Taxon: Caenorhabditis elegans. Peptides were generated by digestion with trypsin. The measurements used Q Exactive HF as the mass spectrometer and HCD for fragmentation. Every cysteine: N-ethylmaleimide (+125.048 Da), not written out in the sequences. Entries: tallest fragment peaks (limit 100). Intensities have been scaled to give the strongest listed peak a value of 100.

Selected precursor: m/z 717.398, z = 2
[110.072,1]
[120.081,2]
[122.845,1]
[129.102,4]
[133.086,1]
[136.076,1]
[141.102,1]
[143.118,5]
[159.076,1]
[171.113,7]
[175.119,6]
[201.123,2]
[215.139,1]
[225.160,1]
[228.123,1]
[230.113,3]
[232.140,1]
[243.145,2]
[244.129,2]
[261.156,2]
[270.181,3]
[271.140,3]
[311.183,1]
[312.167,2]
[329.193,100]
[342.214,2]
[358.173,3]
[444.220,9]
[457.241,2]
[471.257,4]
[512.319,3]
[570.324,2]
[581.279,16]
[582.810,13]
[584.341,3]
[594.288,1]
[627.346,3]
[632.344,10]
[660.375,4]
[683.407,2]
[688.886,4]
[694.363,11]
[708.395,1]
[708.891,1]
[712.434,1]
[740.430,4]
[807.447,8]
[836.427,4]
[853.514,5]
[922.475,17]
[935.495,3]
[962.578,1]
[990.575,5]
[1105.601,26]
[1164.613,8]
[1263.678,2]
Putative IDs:
1. GLVK(gg)DIIHDPGR (0.50)
2. GIVK(gg)DIIHDPGR (0.50)
The I/L forms fit the peaks equally well.
Precursor neutral mass: 1432.781 Da
Fragment assignments (best match): 110.07 is Imm-H, 143.12 is a2, 171.11 is b2, 175.12 is y1, 232.14 is y2, 270.18 is b3, 311.18 is y3-H2O, 312.17 is y3-NH3, 329.19 is y3, 342.21 is internal VK(gg), 358.17 is internal K(gg)D, 444.22 is y4, 457.24 is internal VK(gg)D, 471.26 is internal K(gg)DI, 512.32 is b4, 570.32 is internal LVK(gg)D, 581.28 is y5, 582.81 is y9 2+, 584.34 is internal K(gg)DII, 627.35 is b5, 632.34 is y10 2+, 688.89 is y11 2+, 694.36 is y6, 708.40 is precursor-H2O 2+, 708.89 is precursor-H2O 2+ isotope, 712.43 is a6, 740.43 is b6, 807.45 is y7, 853.51 is b7, 922.48 is y8, 962.58 is a8, 990.58 is b8, 1105.60 is b9, 1164.61 is y9, 1263.68 is y10